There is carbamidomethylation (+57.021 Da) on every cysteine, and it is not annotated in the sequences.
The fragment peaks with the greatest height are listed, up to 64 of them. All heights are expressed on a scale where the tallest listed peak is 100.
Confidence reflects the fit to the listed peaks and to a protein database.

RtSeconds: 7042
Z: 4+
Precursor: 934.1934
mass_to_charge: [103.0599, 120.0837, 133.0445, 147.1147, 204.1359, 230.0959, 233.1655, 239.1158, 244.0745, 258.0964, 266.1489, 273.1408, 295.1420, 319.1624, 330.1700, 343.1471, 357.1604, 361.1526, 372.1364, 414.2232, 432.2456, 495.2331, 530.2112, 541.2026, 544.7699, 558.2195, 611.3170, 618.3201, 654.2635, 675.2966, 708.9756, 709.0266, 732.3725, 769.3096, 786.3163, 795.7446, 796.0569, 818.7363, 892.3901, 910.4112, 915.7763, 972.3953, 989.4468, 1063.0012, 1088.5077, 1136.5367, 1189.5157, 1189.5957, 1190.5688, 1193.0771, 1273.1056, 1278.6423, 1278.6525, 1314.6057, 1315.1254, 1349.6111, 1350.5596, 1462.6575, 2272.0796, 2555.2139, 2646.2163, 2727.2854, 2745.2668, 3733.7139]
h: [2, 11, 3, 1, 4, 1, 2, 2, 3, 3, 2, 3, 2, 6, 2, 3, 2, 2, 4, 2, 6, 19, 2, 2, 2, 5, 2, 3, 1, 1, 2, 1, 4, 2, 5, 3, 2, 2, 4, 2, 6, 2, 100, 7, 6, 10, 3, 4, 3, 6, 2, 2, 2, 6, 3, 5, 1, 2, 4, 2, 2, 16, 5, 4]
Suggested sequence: HTKPGILSMANAGPNTN(+0.98)GSQFFICTVPCNWLDGK, probability 70%; else HTKPGILSMANAGPN(+0.98)TNGSQFFICTVPCNWLDGK, probability 10%; else HTKPGILSMANAGPNTNGSQ(+0.98)FFICTVPCNWLDGK, probability 5%
Measured neutral mass: 3732.744 Da
Matched peaks (top candidate): {"147.1147": "y1 +K", "204.1359": "y2 +G", "319.1624": "y3 +D", "432.2456": "y4 +L", "618.3201": "y5 +W", "732.3725": "y6 +N", "892.3901": "y7 +C", "989.4468": "y8 +P", "495.2331": "y8²⁺", "1088.5077": "y9 +V", "544.7699": "y9²⁺", "1349.6111": "y11 +CT", "675.2966": "y11²⁺", "1462.6575": "y12 +I", "239.1158": "b2 +HT", "611.3170": "b12²⁺", "1278.6525": "b13 +G", "1063.0012": "b21²⁺", "2272.0796": "b22 +F", "1136.5367": "b22²⁺", "1193.0771": "b23²⁺ +I", "1273.1056": "b24²⁺ +C", "2646.2163": "b25 +T", "2745.2668": "b26 +V", "915.7763": "b26³⁺", "1314.6057": "b25-H2O²⁺", "1315.1254": "b25-NH3²⁺", "2727.2854": "b26-H2O", "295.1420": "int. FF", "357.1604": "int. VPC", "361.1526": "int. CTV", "786.3163": "int. PCNWLD", "120.0837": "Imm-F"}

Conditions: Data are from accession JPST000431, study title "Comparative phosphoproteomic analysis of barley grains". The study asks how abscisic acid signalling through protein phosphorylation changes during after-ripening, when barley seed dormancy is lost. Phosphoproteomes of embryos from barley grains were compared. Experimental condition: organism: Hordeum vulgare; material: seed embryo; extract: phosphopeptide enrichment (HAMMOC). Digest: trypsin. Instrument for these spectra: TripleTOF 5600.